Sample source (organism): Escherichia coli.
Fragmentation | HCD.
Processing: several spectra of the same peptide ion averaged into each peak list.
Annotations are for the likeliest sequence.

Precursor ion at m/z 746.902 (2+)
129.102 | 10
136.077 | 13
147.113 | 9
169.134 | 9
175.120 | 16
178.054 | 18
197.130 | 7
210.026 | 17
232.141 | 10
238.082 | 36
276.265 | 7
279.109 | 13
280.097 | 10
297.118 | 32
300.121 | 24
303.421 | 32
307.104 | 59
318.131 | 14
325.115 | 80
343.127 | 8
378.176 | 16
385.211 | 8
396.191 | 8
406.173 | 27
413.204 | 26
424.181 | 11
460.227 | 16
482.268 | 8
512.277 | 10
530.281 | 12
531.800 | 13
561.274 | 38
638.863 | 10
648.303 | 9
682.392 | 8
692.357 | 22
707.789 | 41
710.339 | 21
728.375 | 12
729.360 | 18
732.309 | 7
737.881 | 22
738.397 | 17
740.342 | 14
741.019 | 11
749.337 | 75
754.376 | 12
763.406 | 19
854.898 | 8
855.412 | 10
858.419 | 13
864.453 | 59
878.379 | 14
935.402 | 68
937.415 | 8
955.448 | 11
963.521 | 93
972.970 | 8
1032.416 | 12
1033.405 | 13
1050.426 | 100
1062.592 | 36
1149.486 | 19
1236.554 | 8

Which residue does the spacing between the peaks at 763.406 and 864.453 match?
The difference is 101.047, which corresponds to threonine (T), residue mass 101.048.

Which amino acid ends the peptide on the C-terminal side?
R = arginine.

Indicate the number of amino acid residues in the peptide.
14 residues long.

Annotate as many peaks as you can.
175.120	y1
300.121	b3-H2O
318.131	b3
413.204	b4-H2O
482.268	y9++
512.277	b5-H2O
530.281	b5
531.800	y10++
638.863	y12++
682.392	y13++
738.397	p-NH3++
763.406	y7
864.453	y8
963.521	y9
1062.592	y10

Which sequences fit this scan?
1. ESTLVVTASKQSSR (99%)

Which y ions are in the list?
y1, y7, y8, y9, y10, y12 and y13.

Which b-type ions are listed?
b3 and b5.

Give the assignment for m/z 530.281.
m/z 530.281 = b5; the first 5 residues (ESTLV), charge 1+.